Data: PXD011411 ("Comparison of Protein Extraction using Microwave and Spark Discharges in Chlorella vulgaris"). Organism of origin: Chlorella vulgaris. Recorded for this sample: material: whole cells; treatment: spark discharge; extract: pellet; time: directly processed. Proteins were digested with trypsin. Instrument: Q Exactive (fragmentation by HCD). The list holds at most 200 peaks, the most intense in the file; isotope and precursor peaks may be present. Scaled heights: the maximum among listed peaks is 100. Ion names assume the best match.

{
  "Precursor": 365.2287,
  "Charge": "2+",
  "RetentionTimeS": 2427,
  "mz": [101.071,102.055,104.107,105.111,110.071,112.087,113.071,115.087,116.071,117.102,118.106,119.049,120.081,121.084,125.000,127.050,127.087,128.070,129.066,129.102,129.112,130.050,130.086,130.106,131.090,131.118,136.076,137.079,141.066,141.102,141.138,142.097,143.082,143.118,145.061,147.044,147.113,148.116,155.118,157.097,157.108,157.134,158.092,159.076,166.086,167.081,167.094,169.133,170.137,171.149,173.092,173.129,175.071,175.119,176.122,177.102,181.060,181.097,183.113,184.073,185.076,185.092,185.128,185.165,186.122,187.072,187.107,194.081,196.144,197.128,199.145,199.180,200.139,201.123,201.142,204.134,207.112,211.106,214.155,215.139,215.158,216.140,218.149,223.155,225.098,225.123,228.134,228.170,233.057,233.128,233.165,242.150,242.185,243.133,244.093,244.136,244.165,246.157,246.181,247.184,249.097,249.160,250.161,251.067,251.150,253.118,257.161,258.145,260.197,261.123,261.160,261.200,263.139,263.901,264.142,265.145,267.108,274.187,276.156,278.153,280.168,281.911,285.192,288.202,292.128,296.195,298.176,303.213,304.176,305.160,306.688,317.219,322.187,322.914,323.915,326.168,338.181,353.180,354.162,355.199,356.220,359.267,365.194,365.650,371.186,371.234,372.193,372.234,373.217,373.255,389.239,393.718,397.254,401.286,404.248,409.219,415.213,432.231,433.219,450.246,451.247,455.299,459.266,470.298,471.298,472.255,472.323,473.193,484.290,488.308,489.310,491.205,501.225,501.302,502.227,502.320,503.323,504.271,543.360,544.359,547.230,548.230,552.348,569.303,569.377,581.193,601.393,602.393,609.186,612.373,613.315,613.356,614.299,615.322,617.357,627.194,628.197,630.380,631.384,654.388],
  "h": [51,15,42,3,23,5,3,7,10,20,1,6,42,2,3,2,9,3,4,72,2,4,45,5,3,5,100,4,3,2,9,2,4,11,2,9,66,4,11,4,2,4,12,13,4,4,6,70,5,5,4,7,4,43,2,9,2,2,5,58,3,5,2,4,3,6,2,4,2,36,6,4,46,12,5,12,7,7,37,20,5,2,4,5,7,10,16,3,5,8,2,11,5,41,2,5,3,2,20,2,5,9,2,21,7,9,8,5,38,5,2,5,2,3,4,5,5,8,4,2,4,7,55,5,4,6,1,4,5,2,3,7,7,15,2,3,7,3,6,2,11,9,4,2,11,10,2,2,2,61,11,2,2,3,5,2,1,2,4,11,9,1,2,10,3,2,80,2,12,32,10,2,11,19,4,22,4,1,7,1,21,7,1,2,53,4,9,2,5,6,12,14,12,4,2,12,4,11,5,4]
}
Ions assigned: 147.113 y1; 260.197 y2; 359.267 y3; 488.308 y4; 601.393 y5; 129.066 b2; 242.150 b3; 129.102 y1-H2O; 130.086 y1-NH3; 242.185 y2-H2O; 470.298 y4-H2O; 353.180 b4-H2O; 101.071 a2; 214.155 a3; 356.220 precursor-H2O(2+); 102.055 E immonium; 131.090 y1-NH3 M+1; 148.116 y1 M+1; 215.158 a3 M+1; 261.200 y2 M+1; 471.298 y4-H2O M+1; 489.310 y4 M+1; 602.393 y5 M+1
Best hit: AGIEVLK (98%)
Mods: none
Precursor mass error: -0.5 ppm
Share of listed intensity explained: 21%
Bond coverage: 5 of 6
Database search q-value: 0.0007
Protein match: Zinc finger PHD-type domain-containing protein (D9Q98_009121, A0A9D4THA5)
Organism: Chlorella vulgaris
Precursor neutral mass: 728.443 Da